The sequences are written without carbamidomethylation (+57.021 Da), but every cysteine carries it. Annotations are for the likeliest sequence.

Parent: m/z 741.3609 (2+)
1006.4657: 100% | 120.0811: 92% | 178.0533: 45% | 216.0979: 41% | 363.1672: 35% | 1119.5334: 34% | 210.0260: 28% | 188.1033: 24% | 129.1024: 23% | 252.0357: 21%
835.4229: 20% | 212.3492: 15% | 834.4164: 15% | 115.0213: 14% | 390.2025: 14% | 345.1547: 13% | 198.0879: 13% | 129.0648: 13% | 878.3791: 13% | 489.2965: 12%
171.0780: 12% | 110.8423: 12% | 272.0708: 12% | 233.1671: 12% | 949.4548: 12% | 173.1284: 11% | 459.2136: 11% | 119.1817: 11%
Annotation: 390.2025 -> y3+ +ENK, 949.4548 -> y8+, 1006.4657 -> y9+ +G, 1119.5334 -> y10+ +I, 216.0979 -> b2+ +NT, 363.1672 -> b3+ +F, 878.3791 -> b8+, 129.1024 -> y1-H2O+, 198.0879 -> b2-H2O+, 345.1547 -> b3-H2O+, 188.1033 -> a2+, 129.0648 -> internal GA, 120.0811 -> imm. F
ID: NTFIGANCTIENK (high, 90%)
Modifications: only the fixed ones
Share of listed intensity explained: 63%
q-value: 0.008
Observed mass: 1480.707 Da
Residues whose order the peaks leave open: N1-T2, A6-C8, T9-I10, E11-K13

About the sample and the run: Protease for the digest: trypsin. Fragment spectra were generated by HCD and measured on Q Exactive.